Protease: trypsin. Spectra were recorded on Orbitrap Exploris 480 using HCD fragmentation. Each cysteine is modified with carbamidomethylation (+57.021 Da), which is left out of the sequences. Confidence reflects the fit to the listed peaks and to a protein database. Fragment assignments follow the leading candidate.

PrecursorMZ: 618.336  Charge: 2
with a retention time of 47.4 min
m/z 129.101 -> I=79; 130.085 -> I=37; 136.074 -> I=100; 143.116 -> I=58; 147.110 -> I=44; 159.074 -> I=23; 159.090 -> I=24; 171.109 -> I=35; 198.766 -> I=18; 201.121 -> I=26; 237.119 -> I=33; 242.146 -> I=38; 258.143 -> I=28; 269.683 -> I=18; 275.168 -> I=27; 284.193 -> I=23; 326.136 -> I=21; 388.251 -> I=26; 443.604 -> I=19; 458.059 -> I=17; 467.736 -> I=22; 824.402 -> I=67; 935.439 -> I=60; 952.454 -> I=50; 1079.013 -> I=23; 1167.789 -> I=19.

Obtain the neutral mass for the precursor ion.
Neutral mass = 2 × (m/z − 1.00728) = 1234.657 Da.

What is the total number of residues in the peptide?
11 residues in total.

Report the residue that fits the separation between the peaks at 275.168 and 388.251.
The match is leucine or isoleucine (L/I): gap 113.083, residue mass 113.084.

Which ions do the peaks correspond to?
y1 at 147.110, y2 at 275.168, y3 at 388.251, y7 at 824.402, y8 at 952.454, b2 at 171.109, b3 at 284.193, y1-18 at 129.101, y1-17 at 130.085, y2-17 at 258.143, y8-17 at 935.439, y8-18^2 at 467.736, a2 at 143.116, int. SA at 159.074, int. IQ at 242.146, imm(Y) at 136.074

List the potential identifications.
GLIQSAYDIQK (near certain)

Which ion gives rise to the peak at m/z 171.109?
The peak at m/z 171.109 is the ion b2, which here means the first 2 residues (GL), charge 1+.

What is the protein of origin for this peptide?
Endoribonuclease YBEY, chloroplastic (YBEY, Q8L5Z4), residues 277 to 287 (other genes whose proteins hold it: 2).

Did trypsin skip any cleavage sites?
Missed sites: 0.

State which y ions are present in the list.
y1, y2, y3, y7 and y8.